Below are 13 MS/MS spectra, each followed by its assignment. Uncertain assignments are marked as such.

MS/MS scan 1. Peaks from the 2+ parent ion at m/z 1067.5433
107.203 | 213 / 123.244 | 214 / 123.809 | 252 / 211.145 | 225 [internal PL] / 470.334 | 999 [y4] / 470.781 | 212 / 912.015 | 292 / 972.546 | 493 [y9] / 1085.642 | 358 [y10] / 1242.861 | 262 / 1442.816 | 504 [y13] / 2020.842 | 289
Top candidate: ESTDEEPLFIGVC(+57.02)SVPLIK at M+1 (60%)

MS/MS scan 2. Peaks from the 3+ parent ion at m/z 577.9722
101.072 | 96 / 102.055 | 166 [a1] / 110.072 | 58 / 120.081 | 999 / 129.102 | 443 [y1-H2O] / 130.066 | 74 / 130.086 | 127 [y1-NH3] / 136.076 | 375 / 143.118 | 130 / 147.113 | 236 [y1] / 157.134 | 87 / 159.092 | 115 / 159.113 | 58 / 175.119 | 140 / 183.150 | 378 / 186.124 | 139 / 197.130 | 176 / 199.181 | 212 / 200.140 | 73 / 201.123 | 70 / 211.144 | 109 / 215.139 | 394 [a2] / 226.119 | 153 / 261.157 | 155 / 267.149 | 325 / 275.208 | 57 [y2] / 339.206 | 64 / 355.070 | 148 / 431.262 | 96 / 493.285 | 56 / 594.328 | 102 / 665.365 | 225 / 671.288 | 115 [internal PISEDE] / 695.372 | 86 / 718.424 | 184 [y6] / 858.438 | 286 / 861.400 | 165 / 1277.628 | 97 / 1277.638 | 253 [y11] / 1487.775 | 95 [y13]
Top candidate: ELPISEDEVAC(+57.02)LVKK at M+2 (85%)

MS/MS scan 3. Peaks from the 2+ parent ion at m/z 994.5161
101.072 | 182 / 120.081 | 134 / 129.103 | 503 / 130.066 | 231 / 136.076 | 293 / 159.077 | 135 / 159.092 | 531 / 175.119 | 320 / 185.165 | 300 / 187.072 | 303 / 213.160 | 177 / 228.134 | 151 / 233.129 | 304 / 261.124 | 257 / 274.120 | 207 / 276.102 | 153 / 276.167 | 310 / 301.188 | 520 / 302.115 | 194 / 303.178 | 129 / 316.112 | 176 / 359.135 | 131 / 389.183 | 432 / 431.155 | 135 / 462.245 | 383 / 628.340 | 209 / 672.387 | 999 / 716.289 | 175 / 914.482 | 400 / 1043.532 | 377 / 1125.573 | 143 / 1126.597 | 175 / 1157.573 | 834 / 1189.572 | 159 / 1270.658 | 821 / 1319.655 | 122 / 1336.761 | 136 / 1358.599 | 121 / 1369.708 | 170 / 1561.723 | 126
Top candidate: no confident match

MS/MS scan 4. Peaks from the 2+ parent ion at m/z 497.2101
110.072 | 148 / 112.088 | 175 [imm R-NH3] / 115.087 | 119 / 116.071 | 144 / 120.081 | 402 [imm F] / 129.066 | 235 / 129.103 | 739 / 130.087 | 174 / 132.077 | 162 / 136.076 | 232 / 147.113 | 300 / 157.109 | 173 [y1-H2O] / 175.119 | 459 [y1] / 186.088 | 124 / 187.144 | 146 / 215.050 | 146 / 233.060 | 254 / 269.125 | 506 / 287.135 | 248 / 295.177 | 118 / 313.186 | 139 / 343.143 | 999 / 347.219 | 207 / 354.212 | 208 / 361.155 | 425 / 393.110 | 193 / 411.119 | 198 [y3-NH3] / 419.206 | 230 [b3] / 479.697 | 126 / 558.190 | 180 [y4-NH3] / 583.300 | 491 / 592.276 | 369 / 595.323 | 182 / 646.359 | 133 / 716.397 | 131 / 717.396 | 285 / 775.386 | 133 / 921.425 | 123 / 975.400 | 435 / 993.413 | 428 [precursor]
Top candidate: RFDFNDR + an aluminium ion in place of three protons (+23.958 Da) (site open) (25%)

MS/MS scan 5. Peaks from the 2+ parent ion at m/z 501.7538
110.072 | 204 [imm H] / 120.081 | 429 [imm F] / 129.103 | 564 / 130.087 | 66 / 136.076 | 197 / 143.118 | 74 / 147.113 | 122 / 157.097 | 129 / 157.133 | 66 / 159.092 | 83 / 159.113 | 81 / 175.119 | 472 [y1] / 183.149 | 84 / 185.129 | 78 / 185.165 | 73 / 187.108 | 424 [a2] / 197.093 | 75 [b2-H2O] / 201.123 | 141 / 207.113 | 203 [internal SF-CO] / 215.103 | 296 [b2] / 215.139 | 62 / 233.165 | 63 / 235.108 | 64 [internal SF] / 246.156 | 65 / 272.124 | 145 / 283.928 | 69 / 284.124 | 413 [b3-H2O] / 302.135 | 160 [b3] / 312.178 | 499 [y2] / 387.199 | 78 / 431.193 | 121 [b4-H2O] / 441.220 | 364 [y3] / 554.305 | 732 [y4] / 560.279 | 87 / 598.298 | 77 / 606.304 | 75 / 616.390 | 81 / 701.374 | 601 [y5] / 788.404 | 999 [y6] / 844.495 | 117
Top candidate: (+27.99)-SVSFLEHR (80%) or S(+27.99)VSFLEHR (10%)
Positional isomers that this scan does not fully resolve.

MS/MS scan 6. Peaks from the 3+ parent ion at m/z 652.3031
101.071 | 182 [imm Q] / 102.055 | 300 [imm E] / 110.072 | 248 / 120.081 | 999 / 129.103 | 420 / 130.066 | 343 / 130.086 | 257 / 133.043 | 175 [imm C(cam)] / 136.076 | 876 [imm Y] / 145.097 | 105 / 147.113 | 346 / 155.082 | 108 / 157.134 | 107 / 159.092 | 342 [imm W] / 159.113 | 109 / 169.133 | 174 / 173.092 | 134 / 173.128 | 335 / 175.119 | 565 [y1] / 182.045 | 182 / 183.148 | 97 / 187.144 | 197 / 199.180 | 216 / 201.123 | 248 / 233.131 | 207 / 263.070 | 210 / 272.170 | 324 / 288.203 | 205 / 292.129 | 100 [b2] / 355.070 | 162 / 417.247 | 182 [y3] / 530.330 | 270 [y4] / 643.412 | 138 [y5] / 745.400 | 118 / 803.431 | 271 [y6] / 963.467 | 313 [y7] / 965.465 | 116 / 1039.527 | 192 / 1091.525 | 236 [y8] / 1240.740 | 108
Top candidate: YQAENWAQC(+57.02)C(+57.02)LLLER at M+1 (98%)

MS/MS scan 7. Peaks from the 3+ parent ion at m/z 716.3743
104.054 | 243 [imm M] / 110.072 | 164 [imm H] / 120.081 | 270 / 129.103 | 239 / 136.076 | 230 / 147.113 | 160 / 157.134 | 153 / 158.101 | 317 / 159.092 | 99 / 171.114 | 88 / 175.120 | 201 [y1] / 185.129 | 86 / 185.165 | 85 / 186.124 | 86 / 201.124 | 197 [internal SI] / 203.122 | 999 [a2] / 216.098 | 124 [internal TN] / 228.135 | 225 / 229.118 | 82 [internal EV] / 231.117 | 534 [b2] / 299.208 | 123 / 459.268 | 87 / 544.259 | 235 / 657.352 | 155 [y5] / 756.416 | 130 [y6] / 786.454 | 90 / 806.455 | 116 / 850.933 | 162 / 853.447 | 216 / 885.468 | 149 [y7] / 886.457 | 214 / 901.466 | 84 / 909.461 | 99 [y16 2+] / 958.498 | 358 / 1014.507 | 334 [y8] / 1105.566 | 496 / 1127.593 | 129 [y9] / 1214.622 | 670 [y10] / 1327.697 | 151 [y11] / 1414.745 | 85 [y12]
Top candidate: MVVSTNTSISLEEVTHLMR (90%)

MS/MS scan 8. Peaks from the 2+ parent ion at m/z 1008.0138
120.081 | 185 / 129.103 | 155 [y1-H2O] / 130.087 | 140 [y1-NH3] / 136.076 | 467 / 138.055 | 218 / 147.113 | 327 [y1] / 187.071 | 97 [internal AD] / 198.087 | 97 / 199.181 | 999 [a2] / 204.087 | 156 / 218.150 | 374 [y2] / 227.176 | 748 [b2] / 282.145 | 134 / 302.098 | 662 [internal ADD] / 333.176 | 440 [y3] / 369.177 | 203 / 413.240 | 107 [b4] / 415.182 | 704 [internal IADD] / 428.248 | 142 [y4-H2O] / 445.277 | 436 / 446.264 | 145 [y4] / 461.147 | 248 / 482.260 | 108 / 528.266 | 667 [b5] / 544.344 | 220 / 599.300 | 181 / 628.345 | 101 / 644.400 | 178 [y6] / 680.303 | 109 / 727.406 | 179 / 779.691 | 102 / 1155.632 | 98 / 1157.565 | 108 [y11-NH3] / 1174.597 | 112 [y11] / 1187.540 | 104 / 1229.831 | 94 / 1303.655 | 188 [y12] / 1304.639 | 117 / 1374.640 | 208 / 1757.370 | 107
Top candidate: LIADDLAEDDNSVVVLN(+0.98)AK (95%)

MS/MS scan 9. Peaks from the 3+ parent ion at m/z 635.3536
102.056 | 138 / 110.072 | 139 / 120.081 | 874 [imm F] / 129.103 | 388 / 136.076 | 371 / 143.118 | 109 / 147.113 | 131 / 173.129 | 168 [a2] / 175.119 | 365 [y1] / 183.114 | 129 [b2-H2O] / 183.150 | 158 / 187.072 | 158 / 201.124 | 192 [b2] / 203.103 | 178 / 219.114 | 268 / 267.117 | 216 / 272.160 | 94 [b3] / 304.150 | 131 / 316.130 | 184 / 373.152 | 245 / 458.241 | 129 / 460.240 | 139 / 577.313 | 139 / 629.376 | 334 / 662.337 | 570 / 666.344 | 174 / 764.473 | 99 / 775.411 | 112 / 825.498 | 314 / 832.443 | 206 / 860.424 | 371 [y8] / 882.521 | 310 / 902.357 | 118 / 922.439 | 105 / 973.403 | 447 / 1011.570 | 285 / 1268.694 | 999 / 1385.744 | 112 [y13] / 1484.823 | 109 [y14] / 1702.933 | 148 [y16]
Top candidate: VTAFVGNILKPTGSQTNR at M+1 (85%)

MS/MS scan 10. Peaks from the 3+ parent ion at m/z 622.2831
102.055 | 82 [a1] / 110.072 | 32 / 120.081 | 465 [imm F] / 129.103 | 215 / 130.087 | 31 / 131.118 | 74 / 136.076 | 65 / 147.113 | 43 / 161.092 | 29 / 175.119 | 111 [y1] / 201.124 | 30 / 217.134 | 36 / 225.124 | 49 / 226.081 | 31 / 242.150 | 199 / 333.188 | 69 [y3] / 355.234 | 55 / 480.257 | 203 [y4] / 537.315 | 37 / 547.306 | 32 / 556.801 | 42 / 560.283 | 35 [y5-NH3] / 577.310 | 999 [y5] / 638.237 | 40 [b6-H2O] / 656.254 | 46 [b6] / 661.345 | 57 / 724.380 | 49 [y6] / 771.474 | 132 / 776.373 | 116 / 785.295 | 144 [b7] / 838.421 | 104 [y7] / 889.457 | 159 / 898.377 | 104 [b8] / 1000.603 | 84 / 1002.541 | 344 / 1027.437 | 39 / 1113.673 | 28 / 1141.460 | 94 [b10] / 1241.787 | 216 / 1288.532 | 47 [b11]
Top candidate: EDGD(-18.01)KEELENFPFSAR (45%) or ED(-18.01)GDKEELENFPFSAR (40%)
Positional isomers that this scan does not fully resolve.

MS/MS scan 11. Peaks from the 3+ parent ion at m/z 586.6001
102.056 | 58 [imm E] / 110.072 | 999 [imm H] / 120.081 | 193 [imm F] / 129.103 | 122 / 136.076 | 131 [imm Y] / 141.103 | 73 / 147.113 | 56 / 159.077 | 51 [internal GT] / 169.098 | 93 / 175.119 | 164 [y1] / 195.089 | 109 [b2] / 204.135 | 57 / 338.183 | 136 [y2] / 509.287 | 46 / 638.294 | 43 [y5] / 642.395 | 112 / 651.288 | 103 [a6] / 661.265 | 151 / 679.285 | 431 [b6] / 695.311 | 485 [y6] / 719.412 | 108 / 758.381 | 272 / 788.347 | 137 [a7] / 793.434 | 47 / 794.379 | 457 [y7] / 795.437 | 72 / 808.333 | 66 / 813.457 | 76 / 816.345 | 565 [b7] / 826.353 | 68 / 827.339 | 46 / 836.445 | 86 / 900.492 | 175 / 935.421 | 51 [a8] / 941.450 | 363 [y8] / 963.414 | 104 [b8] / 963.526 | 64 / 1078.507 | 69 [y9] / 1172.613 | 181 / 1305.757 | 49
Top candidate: HGYGTYHFVGGNEYR at M+1 (99%)

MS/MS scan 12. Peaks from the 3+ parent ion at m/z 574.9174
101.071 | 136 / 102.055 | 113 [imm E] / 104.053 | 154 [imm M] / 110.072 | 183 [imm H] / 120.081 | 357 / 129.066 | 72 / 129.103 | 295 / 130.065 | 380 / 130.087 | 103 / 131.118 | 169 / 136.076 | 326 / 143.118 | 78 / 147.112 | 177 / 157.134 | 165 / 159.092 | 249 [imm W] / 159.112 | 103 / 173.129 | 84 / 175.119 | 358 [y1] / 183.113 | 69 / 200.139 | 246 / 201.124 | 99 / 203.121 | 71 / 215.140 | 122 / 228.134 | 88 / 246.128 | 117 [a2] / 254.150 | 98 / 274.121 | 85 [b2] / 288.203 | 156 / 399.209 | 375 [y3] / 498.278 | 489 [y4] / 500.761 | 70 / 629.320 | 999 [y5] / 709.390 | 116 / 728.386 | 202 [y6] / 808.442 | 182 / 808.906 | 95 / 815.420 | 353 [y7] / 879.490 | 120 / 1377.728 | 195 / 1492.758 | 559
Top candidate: LC(+57.02)M(+15.99)EN(+0.98)GWSVMVSHR (85%) or LC(+57.02)MEN(+0.98)GW(+15.99)SVMVSHR (5%)
Positional isomers that this scan does not fully resolve.

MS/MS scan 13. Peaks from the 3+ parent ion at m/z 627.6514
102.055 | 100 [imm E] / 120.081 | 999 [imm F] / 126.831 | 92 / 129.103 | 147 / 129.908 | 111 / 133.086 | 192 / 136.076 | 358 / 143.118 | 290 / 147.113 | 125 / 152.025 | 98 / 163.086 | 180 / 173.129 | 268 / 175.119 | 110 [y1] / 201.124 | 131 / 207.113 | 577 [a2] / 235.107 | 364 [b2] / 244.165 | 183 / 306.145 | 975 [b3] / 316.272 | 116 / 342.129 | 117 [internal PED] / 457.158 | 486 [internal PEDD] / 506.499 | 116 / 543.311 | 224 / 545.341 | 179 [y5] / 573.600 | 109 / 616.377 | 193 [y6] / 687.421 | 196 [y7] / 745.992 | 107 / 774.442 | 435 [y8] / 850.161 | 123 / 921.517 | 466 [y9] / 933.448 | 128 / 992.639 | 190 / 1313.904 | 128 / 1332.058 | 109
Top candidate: SFAVPEDDVFSAASVLAR (90%)

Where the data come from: Sample origin: Trypanosoma brucei. Protease used: trypsin. Analysis was carried out on Q Exactive. These are deconvoluted peaks, so an ion of higher charge, the precursor included, can appear at its 1+ m/z.